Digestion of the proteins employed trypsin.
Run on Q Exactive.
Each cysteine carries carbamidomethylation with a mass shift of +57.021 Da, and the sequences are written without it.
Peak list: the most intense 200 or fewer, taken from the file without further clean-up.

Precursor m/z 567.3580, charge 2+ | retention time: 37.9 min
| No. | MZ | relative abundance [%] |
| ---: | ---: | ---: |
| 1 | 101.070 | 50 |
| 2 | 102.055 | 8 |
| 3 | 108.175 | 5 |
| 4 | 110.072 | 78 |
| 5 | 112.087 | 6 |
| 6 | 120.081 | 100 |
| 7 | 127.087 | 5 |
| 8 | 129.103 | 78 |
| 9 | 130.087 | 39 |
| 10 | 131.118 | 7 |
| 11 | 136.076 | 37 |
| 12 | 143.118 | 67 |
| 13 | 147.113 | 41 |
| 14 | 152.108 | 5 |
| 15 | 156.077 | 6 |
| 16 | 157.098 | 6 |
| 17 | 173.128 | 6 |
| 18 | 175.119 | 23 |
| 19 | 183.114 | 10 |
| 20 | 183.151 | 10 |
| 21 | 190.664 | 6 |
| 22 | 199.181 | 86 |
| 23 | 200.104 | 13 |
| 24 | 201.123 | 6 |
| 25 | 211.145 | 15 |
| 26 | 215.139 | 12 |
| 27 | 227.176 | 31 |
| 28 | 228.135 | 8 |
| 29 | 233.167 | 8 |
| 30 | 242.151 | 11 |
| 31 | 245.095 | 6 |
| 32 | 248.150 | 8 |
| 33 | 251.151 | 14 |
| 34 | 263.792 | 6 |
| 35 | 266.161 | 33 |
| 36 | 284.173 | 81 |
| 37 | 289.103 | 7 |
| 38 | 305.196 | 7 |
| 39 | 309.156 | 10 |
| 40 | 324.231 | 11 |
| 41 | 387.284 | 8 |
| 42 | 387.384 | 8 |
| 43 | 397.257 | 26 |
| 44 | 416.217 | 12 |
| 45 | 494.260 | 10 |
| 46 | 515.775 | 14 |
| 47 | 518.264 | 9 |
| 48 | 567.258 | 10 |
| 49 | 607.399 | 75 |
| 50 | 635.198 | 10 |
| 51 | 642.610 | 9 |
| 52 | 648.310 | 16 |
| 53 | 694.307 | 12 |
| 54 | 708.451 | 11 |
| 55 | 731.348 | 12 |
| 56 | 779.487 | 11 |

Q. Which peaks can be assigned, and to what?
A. 199.181 -> a2, 284.173 -> y2, 129.103 -> y1-H2O, 110.072 -> immonium H, 607.399 -> y5, 101.070 -> immonium Q, 147.113 -> y1, 130.087 -> y1-NH3, 266.161 -> y2-H2O, 227.176 -> b2, 397.257 -> y3, 708.451 -> y6, 779.487 -> y7, 324.231 -> int. PLL

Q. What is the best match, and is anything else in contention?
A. LLQATPLLHK
Assignment confidence: 0.99

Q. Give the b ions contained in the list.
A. b2.